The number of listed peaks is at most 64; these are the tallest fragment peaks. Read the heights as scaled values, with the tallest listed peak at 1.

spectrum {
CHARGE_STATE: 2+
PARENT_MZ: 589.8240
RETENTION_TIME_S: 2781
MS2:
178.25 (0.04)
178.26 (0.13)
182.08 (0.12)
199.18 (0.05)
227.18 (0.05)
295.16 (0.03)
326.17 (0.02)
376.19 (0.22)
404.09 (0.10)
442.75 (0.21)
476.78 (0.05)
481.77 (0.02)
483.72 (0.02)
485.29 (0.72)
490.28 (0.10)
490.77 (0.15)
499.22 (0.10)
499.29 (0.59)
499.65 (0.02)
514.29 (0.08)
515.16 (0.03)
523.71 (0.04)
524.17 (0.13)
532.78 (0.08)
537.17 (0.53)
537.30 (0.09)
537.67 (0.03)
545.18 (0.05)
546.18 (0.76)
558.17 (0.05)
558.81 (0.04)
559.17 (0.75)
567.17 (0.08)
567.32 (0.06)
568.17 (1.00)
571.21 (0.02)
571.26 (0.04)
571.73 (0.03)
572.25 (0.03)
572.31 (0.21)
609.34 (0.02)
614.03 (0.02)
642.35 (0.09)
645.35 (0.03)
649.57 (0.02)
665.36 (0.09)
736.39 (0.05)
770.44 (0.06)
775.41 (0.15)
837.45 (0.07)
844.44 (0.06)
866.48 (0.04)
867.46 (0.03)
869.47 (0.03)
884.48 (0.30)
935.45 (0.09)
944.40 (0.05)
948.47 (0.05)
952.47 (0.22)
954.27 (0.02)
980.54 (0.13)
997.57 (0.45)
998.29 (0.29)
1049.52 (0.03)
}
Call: LLDTAQKNLY
ID confidence: 99%
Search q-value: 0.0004
Protein: Zinc finger protein 614 (ZNF614, Q8N883)
Taxon: Homo sapiens
Precursor neutral mass: 1177.633 Da
Order not fixed by the main ion series: none
Peak annotations: 499.29 = b9(2+) | 997.57 = b9 | 884.48 = b8 | 952.47 = y8 | 442.75 = b8(2+) | 490.77 = b9-NH3(2+) | 980.54 = b9-NH3 | 182.08 = y1 | 490.28 = b9-H2O(2+) | 935.45 = y8-NH3 | 665.36 = y5 | 642.35 = b6 | 537.30 = y4 | 514.29 = b5 | 837.45 = y7 | 770.44 = b7 | 227.18 = b2 | 199.18 = a2 | 736.39 = y6 | 866.48 = b8-H2O | 295.16 = y2 | 867.46 = b8-NH3

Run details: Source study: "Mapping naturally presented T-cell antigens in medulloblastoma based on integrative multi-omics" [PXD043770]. Organism of origin: Homo sapiens. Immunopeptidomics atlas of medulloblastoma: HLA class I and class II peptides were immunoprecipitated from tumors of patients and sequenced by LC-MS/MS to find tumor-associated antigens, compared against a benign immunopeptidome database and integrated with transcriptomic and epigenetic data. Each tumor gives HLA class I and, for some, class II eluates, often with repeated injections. Recorded for this sample: material: brain tumor tissue; clinical group: medulloblastoma; extract: HLA class I immunoprecipitation (W6/32). Protease digestion: not performed. Which instrument and fragmentation? Orbitrap Fusion Lumos and CID.